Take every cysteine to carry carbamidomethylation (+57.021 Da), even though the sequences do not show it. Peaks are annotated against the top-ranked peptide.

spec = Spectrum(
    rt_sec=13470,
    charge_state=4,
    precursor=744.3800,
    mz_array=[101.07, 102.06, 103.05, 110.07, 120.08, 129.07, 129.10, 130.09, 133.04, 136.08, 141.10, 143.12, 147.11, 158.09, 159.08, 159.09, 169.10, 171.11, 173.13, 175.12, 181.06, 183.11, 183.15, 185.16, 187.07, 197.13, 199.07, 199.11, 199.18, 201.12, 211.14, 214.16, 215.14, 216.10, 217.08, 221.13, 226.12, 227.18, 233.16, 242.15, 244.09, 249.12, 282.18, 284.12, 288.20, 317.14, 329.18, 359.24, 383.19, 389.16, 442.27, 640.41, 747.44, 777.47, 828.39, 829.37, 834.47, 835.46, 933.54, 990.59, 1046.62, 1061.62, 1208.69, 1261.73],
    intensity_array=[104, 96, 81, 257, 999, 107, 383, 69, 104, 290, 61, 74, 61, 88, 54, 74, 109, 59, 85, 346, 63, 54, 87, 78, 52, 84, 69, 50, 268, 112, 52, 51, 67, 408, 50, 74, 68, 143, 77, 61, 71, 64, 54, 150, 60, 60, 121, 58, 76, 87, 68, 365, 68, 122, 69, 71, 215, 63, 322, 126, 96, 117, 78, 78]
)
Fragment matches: 120.08 -> imm F, 216.10 -> b2, 640.41 -> y6, 175.12 -> y1, 110.07 -> imm H, 284.12 -> int(PAD), 990.59 -> y10, 777.47 -> y7, 1061.62 -> y11, 169.10 -> int(PA), 129.07 -> int(AG), 101.07 -> int(AG-CO), 102.06 -> imm E, 158.09 -> y1-NH3, 1208.69 -> y12, 383.19 -> int(PADV), 221.13 -> int(FT-CO), 829.37 -> b8-NH3, 199.07 -> b2-NH3, 828.39 -> b8-H2O, 249.12 -> int(FT), 141.10 -> int(PA-CO), 288.20 -> y2, 317.14 -> b3, 171.11 -> int(TP-CO), 359.24 -> y3, 159.08 -> int(AD-CO), 282.18 -> int(PAI), 187.07 -> int(AD), 199.11 -> int(TP), 217.08 -> int(TD)
Leading candidate: TNTPADVFIVFTDN[Deamidated]ETFAGGVHPAIALR
How sure: medium, 80%
Other contenders: TNTPADVFIVFTDNETFAGGVHPAIALR isolated at M+1 [very low, 5%]
Either deamidation, or the instrument picked a heavier isotope.
From protein: RNA-binding protein RO60 (RO60, P10155) | Location: 457-484 | Organism: Homo sapiens

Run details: Origin (species): Homo sapiens. Conditions of this sample: strain: HUVEC (primary human umbilical vein endothelial cells); material: endothelial cells; extract: cytoplasmic protein fraction; treatment: untreated control; method: Q Exactive, data-dependent acquisition, label-free. The sample was digested using trypsin. Fragmentation was carried out by HCD.